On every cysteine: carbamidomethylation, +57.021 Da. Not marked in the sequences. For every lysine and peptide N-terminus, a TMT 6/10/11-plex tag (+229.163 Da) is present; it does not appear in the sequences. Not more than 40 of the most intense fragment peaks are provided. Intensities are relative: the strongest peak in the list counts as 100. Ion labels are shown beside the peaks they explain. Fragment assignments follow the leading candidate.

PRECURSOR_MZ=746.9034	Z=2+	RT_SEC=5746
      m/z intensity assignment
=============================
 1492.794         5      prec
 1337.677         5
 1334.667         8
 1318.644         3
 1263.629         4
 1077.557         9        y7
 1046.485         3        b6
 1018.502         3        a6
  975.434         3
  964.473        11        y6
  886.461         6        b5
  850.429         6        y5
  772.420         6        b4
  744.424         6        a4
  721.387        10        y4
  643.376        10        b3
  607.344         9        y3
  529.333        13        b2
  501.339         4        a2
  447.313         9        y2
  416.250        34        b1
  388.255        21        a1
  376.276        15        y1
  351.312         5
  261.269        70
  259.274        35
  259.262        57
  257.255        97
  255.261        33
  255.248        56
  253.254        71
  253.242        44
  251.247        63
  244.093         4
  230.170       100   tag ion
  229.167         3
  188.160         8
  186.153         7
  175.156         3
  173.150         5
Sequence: WINENCAK (very high)
Formula: C60[13C]8H107N15[15N]2O18S
Precursor error: +0.8 ppm
Share of listed intensity explained: 32%
Species: Mytilus galloprovincialis

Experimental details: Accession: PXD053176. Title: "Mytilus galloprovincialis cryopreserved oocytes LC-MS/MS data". The sample material stems from Mytilus galloprovincialis. Conditions of this sample: material: oocytes; multiplexed conditions: seawater control, DMSO 1.5 M, ethylene glycol 1.5 M, each cryoprotectant with flash freezing or monitored slow freezing; fraction: 5. Digestion enzyme: trypsin. Tandem mass spectra were obtained on LTQ Orbitrap Elite.